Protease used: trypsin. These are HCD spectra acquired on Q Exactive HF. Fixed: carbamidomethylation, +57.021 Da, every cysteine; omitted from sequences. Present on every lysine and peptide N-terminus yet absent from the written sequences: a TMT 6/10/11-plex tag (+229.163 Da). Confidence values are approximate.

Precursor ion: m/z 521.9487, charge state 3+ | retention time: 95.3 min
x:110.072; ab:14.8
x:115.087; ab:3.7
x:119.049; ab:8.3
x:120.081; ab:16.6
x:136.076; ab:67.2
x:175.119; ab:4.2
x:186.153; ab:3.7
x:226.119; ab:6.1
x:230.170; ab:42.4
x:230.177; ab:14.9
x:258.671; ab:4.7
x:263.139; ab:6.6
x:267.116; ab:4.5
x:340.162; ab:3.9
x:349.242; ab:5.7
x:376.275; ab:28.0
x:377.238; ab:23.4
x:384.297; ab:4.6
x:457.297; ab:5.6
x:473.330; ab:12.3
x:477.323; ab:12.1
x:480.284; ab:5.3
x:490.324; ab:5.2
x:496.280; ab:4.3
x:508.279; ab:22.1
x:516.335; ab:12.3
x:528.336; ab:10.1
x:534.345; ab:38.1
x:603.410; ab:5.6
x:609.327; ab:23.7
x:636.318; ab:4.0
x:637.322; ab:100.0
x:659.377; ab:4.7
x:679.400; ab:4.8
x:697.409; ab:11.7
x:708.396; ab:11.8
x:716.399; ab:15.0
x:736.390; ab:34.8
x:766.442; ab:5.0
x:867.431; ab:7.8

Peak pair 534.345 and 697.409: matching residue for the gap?
Peak-to-peak difference 163.064; matches tyrosine (Y), residue mass 163.063.

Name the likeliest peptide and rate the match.
FMEVMYGTK (confidence 0.99)

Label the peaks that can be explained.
{"imm. F": 120.08, "imm. Y": 136.08, "cleaved tag": 230.17, "y3-18^2+": 258.67, "a1": 349.24, "y1": 376.28, "b1": 377.24, "y2": 477.32, "a2": 480.28, "b2": 508.28, "y3-18": 516.34, "y3": 534.35, "a3": 609.33, "b3": 637.32, "y4-18": 679.40, "y4": 697.41, "a4": 708.40, "b4": 736.39, "b5": 867.43}

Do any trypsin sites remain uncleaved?
No missed sites.

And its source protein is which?
Endothelin-converting enzyme 1 (ECE1, P42892), residues 417 to 425.

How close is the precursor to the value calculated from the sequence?
The calculated m/z is 521.9487, so the error is 0.0 ppm.

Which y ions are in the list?
y1, y2, y3 and y4.